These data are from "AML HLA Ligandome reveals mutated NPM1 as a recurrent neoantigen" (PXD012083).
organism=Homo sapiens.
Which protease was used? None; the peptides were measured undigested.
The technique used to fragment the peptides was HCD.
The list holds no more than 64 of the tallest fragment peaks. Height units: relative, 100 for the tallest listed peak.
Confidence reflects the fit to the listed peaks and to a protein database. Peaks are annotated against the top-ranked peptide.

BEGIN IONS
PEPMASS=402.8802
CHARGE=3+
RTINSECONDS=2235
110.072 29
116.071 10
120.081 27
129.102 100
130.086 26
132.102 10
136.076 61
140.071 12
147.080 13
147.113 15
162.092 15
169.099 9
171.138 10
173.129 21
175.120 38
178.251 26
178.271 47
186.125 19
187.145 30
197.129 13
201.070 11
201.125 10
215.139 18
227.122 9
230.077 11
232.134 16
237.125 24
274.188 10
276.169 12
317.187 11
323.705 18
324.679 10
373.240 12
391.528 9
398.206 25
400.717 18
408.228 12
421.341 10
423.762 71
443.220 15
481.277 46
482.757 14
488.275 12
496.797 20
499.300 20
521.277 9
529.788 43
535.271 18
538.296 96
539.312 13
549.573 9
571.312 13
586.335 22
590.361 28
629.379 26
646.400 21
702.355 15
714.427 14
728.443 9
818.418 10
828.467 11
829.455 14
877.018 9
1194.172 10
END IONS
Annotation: 175.12 is y1, 276.17 is y2, 323.71 is y5++, 373.24 is y6++, 423.76 is y7++, 481.28 is y8++, 529.79 is y9-NH3++, 538.30 is y9++, 629.38 is y5-NH3, 646.40 is y5, 728.44 is y6-NH3
Rank 1: MNDTVTIRTR
Posterior probability: 99%
Modifications: none
Explained intensity: 29%
Bonds covered: 7 of 9
Order not shown by the fragments: T6-R8